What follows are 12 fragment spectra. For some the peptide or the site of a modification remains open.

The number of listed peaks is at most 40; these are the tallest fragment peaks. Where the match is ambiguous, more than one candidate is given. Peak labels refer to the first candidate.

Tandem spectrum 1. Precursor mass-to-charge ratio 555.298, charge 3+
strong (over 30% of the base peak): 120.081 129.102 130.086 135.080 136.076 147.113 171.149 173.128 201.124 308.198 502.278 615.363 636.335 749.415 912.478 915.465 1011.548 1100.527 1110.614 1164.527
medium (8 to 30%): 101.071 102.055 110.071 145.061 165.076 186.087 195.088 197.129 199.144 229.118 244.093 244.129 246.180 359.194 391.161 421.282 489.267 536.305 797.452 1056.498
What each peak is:
147.113: y1 +K
246.180: y2 +V
489.267: y4 +NE
636.335: y5 +F
749.415: y6 +L
195.088: b2 +GH
502.278: b5 +PPL
615.363: b6 +I
915.465: b9 +DGQ
129.102: y1-H2O
130.086: y1-NH3
308.198: internal PPL
391.161: internal FNE
421.282: internal PPLI
536.305: internal PPLID
101.071: imm(Q)
102.055: imm(E)
110.071: imm(H)
120.081: imm(F)
Proposed peptide: GHPPLIDGQLFNEVK
Confidence: almost certain
Elemental formula: C76H118N20O22 | Bond coverage: 8 of 14 | Taxon: Danio rerio

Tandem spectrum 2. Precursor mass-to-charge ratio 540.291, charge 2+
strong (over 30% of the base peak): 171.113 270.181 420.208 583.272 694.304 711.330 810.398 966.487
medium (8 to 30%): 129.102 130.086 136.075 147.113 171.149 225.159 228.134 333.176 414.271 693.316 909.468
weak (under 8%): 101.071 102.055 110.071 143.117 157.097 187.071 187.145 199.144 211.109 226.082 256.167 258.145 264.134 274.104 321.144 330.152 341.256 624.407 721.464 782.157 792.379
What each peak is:
147.113: y1 +K
333.176: y3 +GE
420.208: y4 +S
583.272: y5 +Y
711.330: y6 +Q
810.398: y7 +V
909.468: y8 +V
966.487: y9 +G
171.113: b2 +IG
270.181: b3 +V
129.102: y1-H2O
130.086: y1-NH3
258.145: y2-H2O
693.316: y6-H2O
694.304: y6-NH3
143.117: a2
157.097: internal GV
171.149: internal VV-CO
187.071: internal GE
199.144: internal VV
228.134: internal VQ
256.167: internal GVV
274.104: internal SGE
101.071: imm(Q)
102.055: imm(E)
136.075: imm(Y)
Proposed peptide: IGVVQYSGEK
Confidence: almost certain
Elemental formula: C48H78N12O16 | Bond coverage: 8 of 9 | Taxon: Danio rerio

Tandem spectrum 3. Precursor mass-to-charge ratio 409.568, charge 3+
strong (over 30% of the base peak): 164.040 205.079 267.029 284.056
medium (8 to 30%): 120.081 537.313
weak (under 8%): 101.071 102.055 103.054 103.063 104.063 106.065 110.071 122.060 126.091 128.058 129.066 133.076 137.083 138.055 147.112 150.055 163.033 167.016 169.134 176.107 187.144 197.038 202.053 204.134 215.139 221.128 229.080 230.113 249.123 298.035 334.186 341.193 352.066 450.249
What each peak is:
147.112: y1 +K
204.134: y2 +G
341.193: y3 +H
537.313: y5 +PV
249.123: b2 +FT
221.128: a2
101.071: imm(Q)
110.071: imm(H)
120.081: imm(F)
Proposed peptide: FTITQVPVHGK
Confidence: highly likely
Elemental formula: C57H91N15O15 | Bond coverage: 5 of 10 | Taxon: Danio rerio

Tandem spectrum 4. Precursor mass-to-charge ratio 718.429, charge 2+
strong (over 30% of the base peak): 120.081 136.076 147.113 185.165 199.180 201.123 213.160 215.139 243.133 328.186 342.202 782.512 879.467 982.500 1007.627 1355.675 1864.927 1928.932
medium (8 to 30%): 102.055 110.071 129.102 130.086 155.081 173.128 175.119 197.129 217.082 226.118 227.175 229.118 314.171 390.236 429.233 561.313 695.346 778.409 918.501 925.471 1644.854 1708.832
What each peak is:
147.113: y1 +K
782.512: y7
1007.627: y10 +PGA
213.160: b2 +VL
328.186: b3 +D
429.233: b4 +T
129.102: y1-H2O
130.086: y1-NH3
185.165: a2
226.118: internal PGA
Proposed peptide: VLDTPGAPLNLVVK
Confidence: highly likely
Elemental formula: C66H114N16O19 | Bond coverage: 5 of 13 | Taxon: Danio rerio

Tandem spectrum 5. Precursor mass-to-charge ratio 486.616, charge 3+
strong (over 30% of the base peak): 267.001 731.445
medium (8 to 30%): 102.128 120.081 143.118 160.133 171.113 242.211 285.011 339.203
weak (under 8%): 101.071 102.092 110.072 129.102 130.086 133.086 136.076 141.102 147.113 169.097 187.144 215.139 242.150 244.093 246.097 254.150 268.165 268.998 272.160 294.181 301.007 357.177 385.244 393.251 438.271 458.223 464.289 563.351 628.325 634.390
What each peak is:
147.113: y1 +K
294.181: y2 +F
393.251: y3 +V
464.289: y4 +A
563.351: y5 +V
634.390: y6 +A
731.445: y7 +P
171.113: b2 +AV
272.160: b3 +T
385.244: b4 +L
628.325: b6 +QD
129.102: y1-H2O
130.086: y1-NH3
254.150: b3-H2O
143.118: a2
242.150: internal AVA
268.165: internal VPA
339.203: internal PAVA
357.177: internal LQD
438.271: internal PAVAV
458.223: internal TLQD
101.071: imm(Q)
120.081: imm(F)
Proposed peptide: AVTLQDVPAVAVFK
Confidence: almost certain
Elemental formula: C68H112N16O19 | Bond coverage: 11 of 13 | Taxon: Danio rerio

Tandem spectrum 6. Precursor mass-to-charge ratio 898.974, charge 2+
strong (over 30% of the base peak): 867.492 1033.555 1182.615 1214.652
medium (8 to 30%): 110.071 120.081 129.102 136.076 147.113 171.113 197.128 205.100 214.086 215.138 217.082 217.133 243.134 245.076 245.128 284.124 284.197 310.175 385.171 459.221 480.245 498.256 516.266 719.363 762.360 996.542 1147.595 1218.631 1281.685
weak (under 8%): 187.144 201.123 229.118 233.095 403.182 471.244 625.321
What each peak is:
147.113: y1 +K
867.492: y9
996.542: y10 +E
1182.615: y11 +W
1281.685: y12 +V
403.182: b4
516.266: b5 +L
129.102: y1-H2O
201.123: y2-NH3
284.124: b3-H2O
385.171: b4-H2O
498.256: b5-H2O
Proposed peptide: DSVTLVWEPPLIDGGAK
Confidence: highly likely
Elemental formula: C82H129N19O26 | Bond coverage: 6 of 16 | Taxon: Danio rerio

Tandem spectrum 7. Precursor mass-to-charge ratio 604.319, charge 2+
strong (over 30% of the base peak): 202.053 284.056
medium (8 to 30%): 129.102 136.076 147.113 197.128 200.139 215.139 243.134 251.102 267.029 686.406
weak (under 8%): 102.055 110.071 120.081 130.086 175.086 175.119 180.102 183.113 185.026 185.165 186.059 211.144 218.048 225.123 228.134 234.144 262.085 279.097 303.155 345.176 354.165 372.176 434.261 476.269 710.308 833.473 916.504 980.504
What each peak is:
147.113: y1 +K
434.261: y4 +STV
833.473: y8
980.504: y9 +M(ox)
228.134: b2 +NL
129.102: y1-H2O
130.086: y1-NH3
916.504: y9-CH4SO
200.139: a2
Proposed peptide: NLM(ox)NSVVSTVK
Confidence: highly likely
Elemental formula: C50H90N14O18S | Bond coverage: 4 of 10 | Taxon: Danio rerio

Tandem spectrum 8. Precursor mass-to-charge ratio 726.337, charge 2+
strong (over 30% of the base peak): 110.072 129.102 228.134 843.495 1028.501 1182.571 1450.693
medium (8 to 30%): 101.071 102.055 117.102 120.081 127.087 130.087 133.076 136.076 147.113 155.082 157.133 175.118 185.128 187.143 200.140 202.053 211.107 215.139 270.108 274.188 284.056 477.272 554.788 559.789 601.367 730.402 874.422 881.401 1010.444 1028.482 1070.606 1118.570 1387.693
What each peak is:
175.118: y1 +R
874.422: y8
1028.501: y10 +PG
1182.571: y12 +PG
155.082: b2 +GP
270.108: b3 +D
1118.570: y12-CH4SO
127.087: a2
Proposed peptide: GPDPGPGPMGLM(ox)GPR
Confidence: about even
Alternatives: GPDPGPGPM(ox)GLMGPR (about even)
Taxon: Danio rerio

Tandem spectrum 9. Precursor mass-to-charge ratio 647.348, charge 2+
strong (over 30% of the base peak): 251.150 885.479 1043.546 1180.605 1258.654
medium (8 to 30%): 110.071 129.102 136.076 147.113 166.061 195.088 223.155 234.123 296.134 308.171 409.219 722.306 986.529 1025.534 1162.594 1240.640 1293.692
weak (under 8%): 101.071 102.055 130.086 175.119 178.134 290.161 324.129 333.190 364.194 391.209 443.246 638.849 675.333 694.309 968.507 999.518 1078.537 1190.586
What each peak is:
175.119: y1 +R
333.190: y3 +AS
885.479: y8
443.246: y8 2+
986.529: y9 +T
1043.546: y10 +G
1180.605: y11 +H
251.150: b2 +LH
308.171: b3 +G
409.219: b4 +T
968.507: y9-H2O
1025.534: y10-H2O
1162.594: y11-H2O
290.161: b3-H2O
391.209: b4-H2O
223.155: a2
1293.692: precursor
195.088: internal HG
296.134: internal HGT
102.055: imm(E)
110.071: imm(H)
Proposed peptide: LHGTPINVEASR
Confidence: almost certain
Elemental formula: C55H92N18O18 | Bond coverage: 6 of 11 | Taxon: Danio rerio

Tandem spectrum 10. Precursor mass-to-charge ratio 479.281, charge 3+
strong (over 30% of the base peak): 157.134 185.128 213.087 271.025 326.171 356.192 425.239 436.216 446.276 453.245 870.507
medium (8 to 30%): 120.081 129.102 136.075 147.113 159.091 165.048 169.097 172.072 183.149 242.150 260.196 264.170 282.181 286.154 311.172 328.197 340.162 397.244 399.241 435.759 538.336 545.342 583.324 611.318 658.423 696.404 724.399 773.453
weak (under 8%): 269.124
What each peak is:
147.113: y1 +K
260.196: y2 +L
446.276: y3 +W
545.342: y4 +V
658.423: y5 +I
773.453: y6 +D
870.507: y7 +P
435.759: y7 2+
185.128: b2 +AI
242.150: b3 +G
356.192: b4 +N
453.245: b5 +P
129.102: y1-H2O
436.216: b5-NH3
157.134: a2
328.197: a4
172.072: internal GN
213.087: internal PD
269.124: internal GNP
286.154: internal VW
326.171: internal LPD
399.241: internal IVW
425.239: internal PDIV
611.318: internal PDIVW
724.399: internal PDIVWL
159.091: imm(W)
Proposed peptide: AIGNPLPDIVWLK
Confidence: almost certain
Elemental formula: C69H110N16O17 | Bond coverage: 11 of 12

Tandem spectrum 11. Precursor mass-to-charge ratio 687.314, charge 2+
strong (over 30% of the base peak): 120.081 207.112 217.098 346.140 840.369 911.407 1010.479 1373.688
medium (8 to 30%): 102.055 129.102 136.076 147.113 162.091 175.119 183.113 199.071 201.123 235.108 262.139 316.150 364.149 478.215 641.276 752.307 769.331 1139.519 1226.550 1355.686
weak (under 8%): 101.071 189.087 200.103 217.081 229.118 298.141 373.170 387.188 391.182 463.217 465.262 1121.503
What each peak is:
147.113: y1 +K
262.139: y2 +D
391.182: y3 +E
478.215: y4 +S
641.276: y5 +Y
769.331: y6 +Q
840.369: y7 +A
911.407: y8 +A
1010.479: y9 +V
1139.519: y10 +E
1226.550: y11 +S
235.108: b2 +FS
364.149: b3 +E
463.217: b4 +V
129.102: y1-H2O
373.170: y3-H2O
752.307: y6-NH3
1121.503: y10-H2O
217.098: b2-H2O
346.140: b3-H2O
207.112: a2
189.087: internal SE-CO
199.071: internal SE-H2O
200.103: internal AQ
201.123: internal EV-CO
217.081: internal SE
229.118: internal EV
298.141: internal SEV-H2O
316.150: internal SEV
387.188: internal SEVA
101.071: imm(Q)
102.055: imm(E)
120.081: imm(F)
136.076: imm(Y)
Proposed peptide: FSEVAAQYSEDK
Confidence: almost certain
Elemental formula: C60H88N14O23 | Bond coverage: 11 of 11 | Taxon: Danio rerio

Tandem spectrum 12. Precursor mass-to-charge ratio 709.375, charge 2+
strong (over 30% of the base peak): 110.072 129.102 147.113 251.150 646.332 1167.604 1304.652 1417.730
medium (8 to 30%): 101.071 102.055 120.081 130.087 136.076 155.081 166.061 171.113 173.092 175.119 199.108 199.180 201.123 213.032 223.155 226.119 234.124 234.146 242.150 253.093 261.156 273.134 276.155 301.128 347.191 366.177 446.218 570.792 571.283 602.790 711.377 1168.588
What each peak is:
147.113: y1 +K
276.155: y2 +E
347.191: y3 +A
711.377: y6 +HQV
1167.604: y10
1304.652: y11 +H
251.150: b2 +LH
366.177: b3 +D
129.102: y1-H2O
130.087: y1-NH3
223.155: a2
171.113: internal VA
253.093: internal HD
101.071: imm(Q)
102.055: imm(E)
110.072: imm(H)
Proposed peptide: LHDVELHQVAEK
Confidence: almost certain
Elemental formula: C62H100N18O20 | Bond coverage: 7 of 11

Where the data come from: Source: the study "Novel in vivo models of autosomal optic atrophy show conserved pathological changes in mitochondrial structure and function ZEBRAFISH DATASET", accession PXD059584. The sample material stems from Danio rerio. Protease used: trypsin. What were the spectra measured on? Q Exactive. Charge deconvolution was applied to those fragments whose charge was readable.